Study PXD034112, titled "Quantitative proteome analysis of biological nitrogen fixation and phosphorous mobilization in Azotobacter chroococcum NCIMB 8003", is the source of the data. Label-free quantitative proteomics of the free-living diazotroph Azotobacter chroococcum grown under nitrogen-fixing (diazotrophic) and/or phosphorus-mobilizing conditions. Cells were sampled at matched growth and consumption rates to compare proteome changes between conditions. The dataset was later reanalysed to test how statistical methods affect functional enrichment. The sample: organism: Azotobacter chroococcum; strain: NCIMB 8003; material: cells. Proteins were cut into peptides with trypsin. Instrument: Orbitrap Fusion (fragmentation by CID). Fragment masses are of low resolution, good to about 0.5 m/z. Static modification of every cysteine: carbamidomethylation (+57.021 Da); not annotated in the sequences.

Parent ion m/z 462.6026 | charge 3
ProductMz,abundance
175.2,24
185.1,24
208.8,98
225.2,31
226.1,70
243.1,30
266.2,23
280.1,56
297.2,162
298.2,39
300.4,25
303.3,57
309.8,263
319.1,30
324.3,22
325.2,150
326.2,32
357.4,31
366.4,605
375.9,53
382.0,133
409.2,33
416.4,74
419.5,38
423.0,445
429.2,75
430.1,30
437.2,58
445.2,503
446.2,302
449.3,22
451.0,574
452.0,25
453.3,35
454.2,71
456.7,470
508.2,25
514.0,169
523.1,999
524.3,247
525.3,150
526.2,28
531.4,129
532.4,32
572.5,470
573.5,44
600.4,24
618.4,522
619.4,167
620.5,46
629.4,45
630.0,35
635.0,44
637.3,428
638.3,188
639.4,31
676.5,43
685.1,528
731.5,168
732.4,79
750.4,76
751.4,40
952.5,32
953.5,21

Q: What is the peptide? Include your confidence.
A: QNVEALLSDLKR (99%)

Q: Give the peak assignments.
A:
175.2	y1
303.3	y2
416.4	y3
208.8	y3^2+
531.4	y4
618.4	y5
309.8	y5^2+
731.5	y6
366.4	y6^2+
423.0	y7^2+
523.1	y9^2+
572.5	y10^2+
382.0	y10^3+
629.4	y11^2+
243.1	b2
600.4	y5-18
514.0	y9-18^2+
225.2	b2-18
226.1	b2-17
324.3	b3-18
325.2	b3-17
453.3	b4-18
454.2	b4-17
456.7	prec-18^3+
532.4	y4 isotope
619.4	y5 isotope
732.4	y6 isotope

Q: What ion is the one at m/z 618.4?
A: The peak at m/z 618.4 belongs to y5, i.e. the last 5 residues (SDLKR), charge 1+.